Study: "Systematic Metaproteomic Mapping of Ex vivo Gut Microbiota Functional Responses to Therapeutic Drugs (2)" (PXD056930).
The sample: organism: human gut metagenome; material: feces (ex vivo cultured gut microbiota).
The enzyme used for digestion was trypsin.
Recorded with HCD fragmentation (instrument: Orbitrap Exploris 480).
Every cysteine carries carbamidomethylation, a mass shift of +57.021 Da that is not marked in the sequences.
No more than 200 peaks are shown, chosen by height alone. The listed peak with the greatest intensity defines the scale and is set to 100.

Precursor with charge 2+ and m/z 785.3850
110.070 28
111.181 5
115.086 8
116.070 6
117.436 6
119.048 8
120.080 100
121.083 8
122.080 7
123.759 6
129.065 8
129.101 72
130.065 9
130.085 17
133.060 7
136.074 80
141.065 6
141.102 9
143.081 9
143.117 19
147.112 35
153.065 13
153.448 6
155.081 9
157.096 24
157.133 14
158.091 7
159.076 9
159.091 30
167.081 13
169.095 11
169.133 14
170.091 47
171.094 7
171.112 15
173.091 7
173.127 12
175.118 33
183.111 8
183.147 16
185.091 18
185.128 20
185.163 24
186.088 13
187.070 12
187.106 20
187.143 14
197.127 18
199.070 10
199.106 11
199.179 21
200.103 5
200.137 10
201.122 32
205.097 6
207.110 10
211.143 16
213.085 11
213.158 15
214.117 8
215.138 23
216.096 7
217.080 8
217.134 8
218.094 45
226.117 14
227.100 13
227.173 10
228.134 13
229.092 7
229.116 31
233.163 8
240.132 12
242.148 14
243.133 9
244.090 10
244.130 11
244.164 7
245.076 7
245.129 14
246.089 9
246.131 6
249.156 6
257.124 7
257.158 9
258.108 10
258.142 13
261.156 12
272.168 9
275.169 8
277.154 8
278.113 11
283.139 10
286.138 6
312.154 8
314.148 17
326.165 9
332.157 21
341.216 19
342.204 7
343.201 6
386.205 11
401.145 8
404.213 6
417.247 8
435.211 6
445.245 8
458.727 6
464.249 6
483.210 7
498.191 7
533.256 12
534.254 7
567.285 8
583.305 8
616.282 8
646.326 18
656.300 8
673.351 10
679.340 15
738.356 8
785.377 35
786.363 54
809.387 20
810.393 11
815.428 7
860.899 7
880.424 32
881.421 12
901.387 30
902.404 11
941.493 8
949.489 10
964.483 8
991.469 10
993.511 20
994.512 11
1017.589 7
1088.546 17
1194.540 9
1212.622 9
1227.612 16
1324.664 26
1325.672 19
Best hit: NMPSFLAYIEEQK
Conf.: 0.99
Chemical formula: C71H108N16O22S
Monoisotopic mass: 1568.7545 Da
Mass error: +0.6 ppm
Cleavages seen: 10 of 12
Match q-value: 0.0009
Fragment assignments: F immonium = 120.08, Y immonium = 136.07, y1-H2O = 129.10, a2 = 218.09, y1 = 147.11, p^2 = 785.38, y7 = 880.42, y11 = 1324.66, internal PSF = 332.16, y8 = 993.51, y6 = 809.39, y11 13C = 1325.67, y5 = 646.33, y1-NH3 = 130.09, internal PSF-H2O = 314.15, y10 = 1227.61, internal PSFLAY = 679.34, y2-NH3 = 258.14, y7 13C = 881.42, y4 = 533.26, y8 13C = 994.51, y3-H2O = 386.21, y6 13C = 810.39, b2 = 246.09, y2-H2O = 257.16, y2 = 275.17, F immonium 13C = 121.08, y3 = 404.21